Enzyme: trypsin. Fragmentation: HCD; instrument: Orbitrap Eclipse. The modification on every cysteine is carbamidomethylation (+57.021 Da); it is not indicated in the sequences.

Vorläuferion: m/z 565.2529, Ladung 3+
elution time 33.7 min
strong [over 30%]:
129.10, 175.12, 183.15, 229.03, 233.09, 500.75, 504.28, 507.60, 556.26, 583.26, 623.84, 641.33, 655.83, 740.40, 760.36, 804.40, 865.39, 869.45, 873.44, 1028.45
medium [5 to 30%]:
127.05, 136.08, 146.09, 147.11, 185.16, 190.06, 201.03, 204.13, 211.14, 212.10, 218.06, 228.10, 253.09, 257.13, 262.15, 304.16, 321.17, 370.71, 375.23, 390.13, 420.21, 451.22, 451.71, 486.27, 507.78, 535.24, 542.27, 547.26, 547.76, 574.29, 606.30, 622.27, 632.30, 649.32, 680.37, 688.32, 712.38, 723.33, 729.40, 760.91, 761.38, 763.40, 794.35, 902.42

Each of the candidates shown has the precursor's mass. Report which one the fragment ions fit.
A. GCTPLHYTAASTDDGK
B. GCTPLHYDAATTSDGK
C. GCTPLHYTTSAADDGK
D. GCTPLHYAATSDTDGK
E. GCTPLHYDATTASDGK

Final answer: D, GCTPLHYAATSDTDGK. b and y ion matches: 9 for A, 7 for B, 7 for C, 11 for D and 7 for E.

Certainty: very high
Peak labels:
147.11 y1
204.13 y2
420.21 y4
535.24 y5
622.27 y6
794.35 y8
865.39 y9
1028.45 y10
583.26 y11++
688.32 y13++
218.06 b2
129.10 y1-H2O
190.06 a2
136.08 Y immonium